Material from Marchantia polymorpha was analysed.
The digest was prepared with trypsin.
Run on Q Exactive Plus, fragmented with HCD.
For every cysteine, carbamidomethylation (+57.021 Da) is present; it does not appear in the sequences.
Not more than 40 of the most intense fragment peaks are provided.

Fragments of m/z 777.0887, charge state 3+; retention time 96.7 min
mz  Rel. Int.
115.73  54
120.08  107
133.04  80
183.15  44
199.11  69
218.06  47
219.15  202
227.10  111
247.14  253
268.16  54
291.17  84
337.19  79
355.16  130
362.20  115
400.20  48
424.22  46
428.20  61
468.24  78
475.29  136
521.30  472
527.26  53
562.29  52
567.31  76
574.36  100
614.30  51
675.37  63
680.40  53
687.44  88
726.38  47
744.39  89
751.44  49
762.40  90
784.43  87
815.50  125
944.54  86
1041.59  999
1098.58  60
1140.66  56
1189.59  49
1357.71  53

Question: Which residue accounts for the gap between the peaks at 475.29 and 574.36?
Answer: It works out to 99.07, which fits valine (V) (residue mass 99.07).

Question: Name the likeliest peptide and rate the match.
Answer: VFIDSLSPLGCVPEQLVLAGSK, confident

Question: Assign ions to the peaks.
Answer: 120.08 (imm(F)), 133.04 (imm(C(cam))), 199.11 (internal-PE-28), 218.06 (internal-GC), 219.15 (a2), 227.10 (internal-PE), 247.14 (b2), 268.16 (internal-PLG), 291.17 (y3), 355.16 (internal-PEQ), 362.20 (y4), 428.20 (internal-PLGC), 468.24 (internal-PEQL), 475.29 (y5), 521.30 (y10^2+), 527.26 (internal-PLGCV), 562.29 (b5), 567.31 (internal-PEQLV), 574.36 (y6), 675.37 (b6), 680.40 (internal-PEQLVL), 687.44 (y7), 744.39 (b7-18), 762.40 (b7), 784.43 (y15^2+), 815.50 (y8), 944.54 (y9), 1041.59 (y10), 1140.66 (y11), 1189.59 (b11), 1357.71 (y13)

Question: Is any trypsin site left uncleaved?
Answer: No missed sites.

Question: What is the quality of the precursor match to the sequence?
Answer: Using the theoretical m/z of 777.0872, one obtains an error of +1.9 ppm.

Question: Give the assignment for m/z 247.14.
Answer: The identity of the m/z 247.14 peak is b2: the first 2 residues (VF), charge 1+.